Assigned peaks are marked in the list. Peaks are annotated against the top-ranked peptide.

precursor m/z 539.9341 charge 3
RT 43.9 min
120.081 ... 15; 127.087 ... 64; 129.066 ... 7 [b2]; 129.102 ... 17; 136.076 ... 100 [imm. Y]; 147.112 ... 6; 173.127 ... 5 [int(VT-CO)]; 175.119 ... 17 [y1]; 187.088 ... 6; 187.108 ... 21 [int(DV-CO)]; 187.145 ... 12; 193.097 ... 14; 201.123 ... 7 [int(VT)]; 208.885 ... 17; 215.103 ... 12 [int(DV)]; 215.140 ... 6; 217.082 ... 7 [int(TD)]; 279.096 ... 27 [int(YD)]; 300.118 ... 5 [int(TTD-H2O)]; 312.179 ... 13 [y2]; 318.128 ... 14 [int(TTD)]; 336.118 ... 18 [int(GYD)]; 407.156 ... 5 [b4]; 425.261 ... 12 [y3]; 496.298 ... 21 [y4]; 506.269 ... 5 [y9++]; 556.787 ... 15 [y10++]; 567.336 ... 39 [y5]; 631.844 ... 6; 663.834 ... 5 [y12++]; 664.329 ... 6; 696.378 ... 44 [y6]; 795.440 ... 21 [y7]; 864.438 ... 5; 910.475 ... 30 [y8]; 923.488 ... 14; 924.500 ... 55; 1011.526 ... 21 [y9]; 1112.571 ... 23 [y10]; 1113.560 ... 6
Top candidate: AGYDVTTDVEAALHR (0.99)
Modified residues: none; Elemental formula: C69H108N20O25; Intensity explained: 67%; Bond coverage: 13 of 14; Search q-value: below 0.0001; Measured neutral mass: 1616.780 Da; Order not fixed by the main ion series: A1-G2

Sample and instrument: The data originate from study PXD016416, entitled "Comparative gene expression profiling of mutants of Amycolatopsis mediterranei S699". Derived from Amycolatopsis mediterranei S699. Experimental condition: material: cells. Proteins were subjected to digestion with trypsin. The experiment used Q Exactive as its mass spectrometer.